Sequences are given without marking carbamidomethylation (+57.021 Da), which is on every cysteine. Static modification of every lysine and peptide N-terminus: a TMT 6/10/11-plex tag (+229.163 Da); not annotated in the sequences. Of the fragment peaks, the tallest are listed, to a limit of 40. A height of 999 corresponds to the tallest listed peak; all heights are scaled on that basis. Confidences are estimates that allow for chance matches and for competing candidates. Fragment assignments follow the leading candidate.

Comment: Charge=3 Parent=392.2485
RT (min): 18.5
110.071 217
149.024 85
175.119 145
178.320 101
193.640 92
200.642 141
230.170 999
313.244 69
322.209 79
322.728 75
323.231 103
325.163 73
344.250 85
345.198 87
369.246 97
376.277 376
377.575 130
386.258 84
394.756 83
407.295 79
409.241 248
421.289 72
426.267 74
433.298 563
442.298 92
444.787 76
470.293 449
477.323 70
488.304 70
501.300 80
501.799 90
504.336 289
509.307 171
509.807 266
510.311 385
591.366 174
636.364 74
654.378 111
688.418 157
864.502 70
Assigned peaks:
ion	m/z
y1	376.28
y2	433.30
y3	504.34
y4	591.37
y5	688.42
b1++	193.64
b2-NH3	470.29
b4-NH3	654.38
whole tag	230.17
Top candidate: RTPSAGK - almost certain
Calculated mass: 1173.7236 Da
Matched intensity: 47%
Backbone bonds with an ion: 6 of 6
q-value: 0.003
Protein match: Proliferation marker protein Ki-67 (MKI67, P46013)
Neutral mass: 1173.724 Da
Order taken from the database: none

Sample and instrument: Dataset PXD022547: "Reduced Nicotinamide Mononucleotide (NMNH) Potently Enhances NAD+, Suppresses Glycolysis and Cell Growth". The analysed material came from Homo sapiens. The sample: material: cultured cells. Proteins were digested with trypsin. The spectra come from Orbitrap Fusion Lumos, and fragmentation was by HCD.